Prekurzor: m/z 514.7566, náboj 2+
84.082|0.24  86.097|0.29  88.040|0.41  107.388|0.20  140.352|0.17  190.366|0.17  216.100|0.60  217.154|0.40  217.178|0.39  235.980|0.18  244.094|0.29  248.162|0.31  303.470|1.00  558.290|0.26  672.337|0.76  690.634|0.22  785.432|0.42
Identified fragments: 672.337 y_5 | 216.100 a_2 | 785.432 y_6 | 248.162 y_2 | 244.094 b_2 | 86.097 immonium L/I | 558.290 y_4 | 84.082 immonium K-NH3
Likeliest peptide: NEINFYTK (99%)
Mods: none
Theoretical neutral mass: 1027.4975 Da
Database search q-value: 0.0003
Source protein: LD10016p (Dmel\CG2004, Q9W3C3)
Position in protein: 97-104
Taxon: Drosophila melanogaster
Order taken from the database: N1-E2, F5-Y6, T7-K8

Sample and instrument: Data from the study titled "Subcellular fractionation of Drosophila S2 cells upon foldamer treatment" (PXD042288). The analysed material came from Drosophila melanogaster. Recorded for this sample: material: cultured cells; medium: Schneider's Drosophila medium; time: 48 h. Protease: trypsin. The peptide ions were fragmented by HCD; the mass spectrometer was Q Exactive HF.